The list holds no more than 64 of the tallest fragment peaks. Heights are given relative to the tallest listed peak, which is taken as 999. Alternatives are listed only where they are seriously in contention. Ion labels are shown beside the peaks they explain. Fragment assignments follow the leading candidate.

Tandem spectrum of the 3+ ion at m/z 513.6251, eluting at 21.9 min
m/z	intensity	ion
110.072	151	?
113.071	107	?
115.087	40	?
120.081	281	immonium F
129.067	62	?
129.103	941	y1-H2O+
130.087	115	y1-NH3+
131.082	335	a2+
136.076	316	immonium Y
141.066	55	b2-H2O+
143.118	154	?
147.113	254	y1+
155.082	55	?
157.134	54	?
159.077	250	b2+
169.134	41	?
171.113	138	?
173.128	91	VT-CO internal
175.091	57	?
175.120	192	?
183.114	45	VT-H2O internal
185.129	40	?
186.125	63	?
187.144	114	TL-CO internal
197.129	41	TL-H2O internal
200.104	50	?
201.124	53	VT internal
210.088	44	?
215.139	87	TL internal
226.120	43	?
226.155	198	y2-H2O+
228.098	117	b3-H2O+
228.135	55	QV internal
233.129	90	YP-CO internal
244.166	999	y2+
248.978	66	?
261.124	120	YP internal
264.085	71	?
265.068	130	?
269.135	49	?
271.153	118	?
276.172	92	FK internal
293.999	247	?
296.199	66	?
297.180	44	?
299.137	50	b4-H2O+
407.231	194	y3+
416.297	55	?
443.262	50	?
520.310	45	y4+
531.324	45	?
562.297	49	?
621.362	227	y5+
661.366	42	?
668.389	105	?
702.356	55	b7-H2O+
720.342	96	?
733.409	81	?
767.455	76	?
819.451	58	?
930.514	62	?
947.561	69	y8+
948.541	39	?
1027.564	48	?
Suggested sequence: ASSAFKQVVTLYPK
Confidence: confident, 99%
Modified residues: none; Formula: C72H115N17O20; Calculated monoisotopic mass: 1537.8504 Da; Error: +2.0 ppm; Explained intensity: 65%; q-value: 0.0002

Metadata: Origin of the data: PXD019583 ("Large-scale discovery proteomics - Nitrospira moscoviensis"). Sample source (organism): Nitrospira moscoviensis. Enzyme: trypsin. Instrument for these spectra: Q Exactive.